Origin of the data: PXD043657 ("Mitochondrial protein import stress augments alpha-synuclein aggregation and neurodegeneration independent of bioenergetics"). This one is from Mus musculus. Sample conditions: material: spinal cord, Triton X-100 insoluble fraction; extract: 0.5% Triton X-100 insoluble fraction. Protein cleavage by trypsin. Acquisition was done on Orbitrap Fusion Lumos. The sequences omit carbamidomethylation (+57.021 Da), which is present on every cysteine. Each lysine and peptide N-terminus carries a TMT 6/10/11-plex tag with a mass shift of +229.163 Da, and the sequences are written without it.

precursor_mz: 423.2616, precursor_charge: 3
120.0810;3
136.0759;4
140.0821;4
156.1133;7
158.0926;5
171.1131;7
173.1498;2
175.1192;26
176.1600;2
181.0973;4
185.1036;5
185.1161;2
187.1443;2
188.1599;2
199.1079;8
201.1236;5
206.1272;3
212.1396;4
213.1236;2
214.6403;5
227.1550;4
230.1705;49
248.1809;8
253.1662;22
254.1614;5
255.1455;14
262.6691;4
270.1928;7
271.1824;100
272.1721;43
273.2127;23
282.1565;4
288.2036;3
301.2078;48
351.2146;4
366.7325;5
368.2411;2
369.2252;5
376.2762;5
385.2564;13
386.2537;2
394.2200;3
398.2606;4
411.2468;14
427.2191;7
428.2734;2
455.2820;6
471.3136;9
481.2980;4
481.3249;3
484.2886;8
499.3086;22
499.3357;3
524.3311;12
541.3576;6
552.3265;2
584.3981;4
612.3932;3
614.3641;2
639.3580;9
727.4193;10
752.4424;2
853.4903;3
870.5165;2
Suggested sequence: APTIDIRPR
Reliability: very strong
Could also be: none
Modified residues: only the fixed ones | Molecular formula: C53[13C]4H99N16[15N]O15 | Intensity explained: 77% | Bonds covered: 8 of 8 | Species: Mus musculus | Measured neutral mass: 1266.763 Da
Fragment annotation:
| m/z | ion |
|---|---|
| 175.1192 | y1 |
| 272.1721 | y2 |
| 428.2734 | y3 |
| 214.6403 | y3^2 |
| 541.3576 | y4 |
| 271.1824 | y4^2 |
| 870.5165 | y7 |
| 484.2886 | y8^2 |
| 301.2078 | b1 |
| 398.2606 | b2 |
| 499.3086 | b3 |
| 612.3932 | b4 |
| 727.4193 | b5 |
| 158.0926 | y1-17 |
| 254.1614 | y2-18 |
| 255.1455 | y2-17 |
| 411.2468 | y3-17 |
| 206.1272 | y3-17^2 |
| 524.3311 | y4-17 |
| 262.6691 | y4-17^2 |
| 639.3580 | y5-17 |
| 752.4424 | y6-17 |
| 853.4903 | y7-17 |
| 481.2980 | b3-18 |
| 273.2127 | a1 |
| 471.3136 | a3 |
| 584.3981 | a4 |
| 171.1131 | int(PT-28) |
| 181.0973 | int(PT-18) |
| 199.1079 | int(PT) |
| 270.1928 | int(IR) |
| 427.2191 | int(PTID) |
| 230.1705 | cleaved tag |